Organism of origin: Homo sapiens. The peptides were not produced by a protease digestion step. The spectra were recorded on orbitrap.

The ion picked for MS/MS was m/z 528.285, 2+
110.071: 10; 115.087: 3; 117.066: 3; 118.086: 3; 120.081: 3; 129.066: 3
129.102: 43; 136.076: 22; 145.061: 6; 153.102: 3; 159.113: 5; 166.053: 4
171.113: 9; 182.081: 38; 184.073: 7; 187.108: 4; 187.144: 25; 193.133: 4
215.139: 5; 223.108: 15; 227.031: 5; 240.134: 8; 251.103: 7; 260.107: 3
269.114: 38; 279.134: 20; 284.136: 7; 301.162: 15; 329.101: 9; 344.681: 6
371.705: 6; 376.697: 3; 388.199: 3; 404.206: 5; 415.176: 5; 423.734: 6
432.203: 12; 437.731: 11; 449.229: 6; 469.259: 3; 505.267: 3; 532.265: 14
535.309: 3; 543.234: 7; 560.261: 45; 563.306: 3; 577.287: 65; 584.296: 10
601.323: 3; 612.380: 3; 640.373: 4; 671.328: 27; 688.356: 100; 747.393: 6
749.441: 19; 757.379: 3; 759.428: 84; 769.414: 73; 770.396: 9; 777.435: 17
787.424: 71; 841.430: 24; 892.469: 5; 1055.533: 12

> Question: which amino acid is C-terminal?
Tyrosine (Y).

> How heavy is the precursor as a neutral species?
M = (m/z − 1.00728) × 2 = 1054.555 Da.

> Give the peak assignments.
y1 +Y 182.081, y2 +P 279.134, y6 770.396, y7 +A 841.430, b2 +TI 215.139, b6 640.373, b7 +H 777.435, y6-H2O 2+ 376.697, b7-H2O 759.428, a2 187.144, a6 612.380, a7 749.441, imm. H 110.071, imm. Y 136.076

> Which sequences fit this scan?
TIAPRTHPY - 98%

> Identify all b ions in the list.
b2, b6 and b7.

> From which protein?
Upstream stimulatory factor 2 (USF2, Q15853), residues 213 to 221.

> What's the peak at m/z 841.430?
For m/z 841.430, the assignment is y7: the last 7 residues (APRTHPY), charge 1+.